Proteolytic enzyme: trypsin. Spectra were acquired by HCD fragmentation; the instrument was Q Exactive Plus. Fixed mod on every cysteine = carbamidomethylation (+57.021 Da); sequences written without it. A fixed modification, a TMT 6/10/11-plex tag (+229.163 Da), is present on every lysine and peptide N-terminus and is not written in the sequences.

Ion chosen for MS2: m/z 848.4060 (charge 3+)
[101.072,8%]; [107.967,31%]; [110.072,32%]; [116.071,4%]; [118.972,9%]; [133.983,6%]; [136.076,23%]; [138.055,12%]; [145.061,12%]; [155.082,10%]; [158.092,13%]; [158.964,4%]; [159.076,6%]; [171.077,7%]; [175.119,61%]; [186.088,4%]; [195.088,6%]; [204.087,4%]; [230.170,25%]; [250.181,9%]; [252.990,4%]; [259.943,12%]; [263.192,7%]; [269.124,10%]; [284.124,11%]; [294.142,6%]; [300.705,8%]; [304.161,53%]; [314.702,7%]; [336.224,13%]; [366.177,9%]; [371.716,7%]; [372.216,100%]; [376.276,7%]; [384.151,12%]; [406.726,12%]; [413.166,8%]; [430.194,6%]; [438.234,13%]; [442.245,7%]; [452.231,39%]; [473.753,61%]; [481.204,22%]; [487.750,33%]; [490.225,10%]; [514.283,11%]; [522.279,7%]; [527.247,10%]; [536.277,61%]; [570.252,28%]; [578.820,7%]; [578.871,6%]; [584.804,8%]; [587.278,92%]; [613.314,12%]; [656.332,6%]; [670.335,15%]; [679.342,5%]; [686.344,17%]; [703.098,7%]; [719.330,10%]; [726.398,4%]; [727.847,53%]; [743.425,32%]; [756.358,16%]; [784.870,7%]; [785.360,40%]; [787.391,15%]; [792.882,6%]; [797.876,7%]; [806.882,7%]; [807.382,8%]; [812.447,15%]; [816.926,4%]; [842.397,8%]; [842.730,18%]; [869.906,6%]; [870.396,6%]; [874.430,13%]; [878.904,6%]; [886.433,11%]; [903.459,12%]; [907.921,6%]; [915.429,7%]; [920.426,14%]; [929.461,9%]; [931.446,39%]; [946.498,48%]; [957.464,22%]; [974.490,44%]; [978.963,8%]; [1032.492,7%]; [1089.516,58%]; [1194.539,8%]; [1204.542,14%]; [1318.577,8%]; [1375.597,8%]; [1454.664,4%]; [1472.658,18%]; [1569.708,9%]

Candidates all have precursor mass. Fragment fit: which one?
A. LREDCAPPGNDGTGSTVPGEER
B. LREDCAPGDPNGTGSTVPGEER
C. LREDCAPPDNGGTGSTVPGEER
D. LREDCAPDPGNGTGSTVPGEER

Option A.

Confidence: almost certain
Fragment ions:
- 175.119: y1+
- 304.161: y2+
- 490.225: y4+
- 587.278: y5+
- 294.142: y5++
- 686.344: y6+
- 787.391: y7+
- 874.430: y8+
- 931.446: y9+
- 1032.492: y10+
- 1089.516: y11+
- 1204.542: y12+
- 1318.577: y13+
- 1375.597: y14+
- 1472.658: y15+
- 1569.708: y16+
- 785.360: y16++
- 250.181: b2++
- 314.702: b3++
- 743.425: b4+
- 372.216: b4++
- 903.459: b5+
- 452.231: b5++
- 974.490: b6+
- 487.750: b6++
- 536.277: b7++
- 584.804: b8++
- 613.314: b9++
- 670.335: b10++
- 727.847: b11++
- 756.358: b12++
- 806.882: b13++
- 878.904: b15++
- 978.963: b17++
- 158.092: y1-NH3+
- 570.252: y5-NH3+
- 726.398: b4-NH3+
- 886.433: b5-NH3+
- 957.464: b6-NH3+
- 719.330: b11-NH3++
- 797.876: b13-H2O++
- 869.906: b15-H2O++
- 870.396: b15-NH3++
- 920.426: b16-H2O++
- 946.498: a6+
- 842.397: precursor-H2O+++
- 842.730: precursor-NH3+++
- 145.061: int(GS)
- 155.082: int(PG)
- 159.076: int(GT)
- 269.124: int(PGN)
- 284.124: int(PGE)
- 366.177: int(PPGN)
- 384.151: int(PGND)
- 413.166: int(PGEE)
- 481.204: int(PPGND)
- 230.170: intact tag
- 807.382: b13++ M+1